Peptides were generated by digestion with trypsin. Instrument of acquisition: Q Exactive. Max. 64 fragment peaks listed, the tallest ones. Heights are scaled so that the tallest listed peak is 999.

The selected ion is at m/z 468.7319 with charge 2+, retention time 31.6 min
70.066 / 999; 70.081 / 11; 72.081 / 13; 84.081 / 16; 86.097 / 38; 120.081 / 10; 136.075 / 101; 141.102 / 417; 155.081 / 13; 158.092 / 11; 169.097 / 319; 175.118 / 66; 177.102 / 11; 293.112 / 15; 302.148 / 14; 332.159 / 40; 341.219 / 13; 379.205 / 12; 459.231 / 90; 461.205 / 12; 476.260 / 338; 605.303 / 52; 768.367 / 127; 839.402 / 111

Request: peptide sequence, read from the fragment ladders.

In neutral form, the 2+ precursor at m/z 468.7319 has a mass of 935.449 Da.

Here is the y series, read from the C-terminus and starting from water plus a proton (19.018):
y1 175.118: +156.100 = R
y3 379.205: +204.087 = a gap that may be F + G (this step gives no order)
y4 476.260: +97.055 = P
y5 605.303: +129.043 = E
y6 768.367: +163.064 = Y
y7 839.402: +71.035 = A
Last y ion to whole peptide (MH+): 97.05 = P

With a proton (1.007) as the starting point, the b ladder from the N-terminus reads:
b2 169.097: +168.090 = a gap that may be A + P (this step gives no order)
b3 332.159: +163.062 = Y
b4 461.205: +129.046 = E

Combined: PAYEP[204.087]R. These steps give only the mass of each gap.

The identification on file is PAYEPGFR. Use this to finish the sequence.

- GF: calculated 204.090, observed 204.087
Whole peptide: calculated 935.450 Da, measured 935.449.

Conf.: confident, 99%
Fragment ions: 70.066 = P immonium; 120.081 = F immonium; 136.075 = Y immonium; 141.102 = a(2); 155.081 = int. PG; 158.092 = y(1)-NH3; 169.097 = b(2); 175.118 = y(1); 293.112 = int. YE; 302.148 = int. PGF; 332.159 = b(3); 379.205 = y(3); 459.231 = y(4)-NH3; 461.205 = b(4); 476.260 = y(4); 605.303 = y(5); 768.367 = y(6); 839.402 = y(7)